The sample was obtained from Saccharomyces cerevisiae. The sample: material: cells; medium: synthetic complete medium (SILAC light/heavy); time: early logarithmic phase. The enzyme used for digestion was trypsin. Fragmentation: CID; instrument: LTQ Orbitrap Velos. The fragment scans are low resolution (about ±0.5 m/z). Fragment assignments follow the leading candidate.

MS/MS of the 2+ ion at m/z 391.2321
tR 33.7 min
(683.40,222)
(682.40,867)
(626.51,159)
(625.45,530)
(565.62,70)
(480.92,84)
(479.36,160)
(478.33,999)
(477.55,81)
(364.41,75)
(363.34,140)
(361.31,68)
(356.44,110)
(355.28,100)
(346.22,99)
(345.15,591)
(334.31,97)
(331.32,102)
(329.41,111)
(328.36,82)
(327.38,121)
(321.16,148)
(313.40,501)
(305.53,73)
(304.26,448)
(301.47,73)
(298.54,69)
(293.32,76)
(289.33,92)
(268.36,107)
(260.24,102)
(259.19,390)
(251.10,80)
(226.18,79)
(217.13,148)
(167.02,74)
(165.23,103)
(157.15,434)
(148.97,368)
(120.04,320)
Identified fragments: 268.36 -> y(2) | 478.33 -> y(4) | 625.45 -> y(5) | 313.40 -> y(5)++ | 682.40 -> y(6) | 157.15 -> b(2) | 304.26 -> b(3) | 251.10 -> y(2)-NH3 | 363.34 -> y(3)-H2O | 120.04 -> imm. F | 479.36 -> y(4) isotope | 626.51 -> y(5) isotope | 683.40 -> y(6) isotope
Leading candidate: VGFPLDK[Label:13C(6)]
Match confidence: 95%
PTMs: a heavy SILAC label on K7; Theoretical neutral mass: 780.4477 Da; Error: +2.5 ppm; Matched intensity: 58%; Backbone bonds with an ion: 4 of 6; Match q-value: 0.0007; Neutral mass: 780.450 Da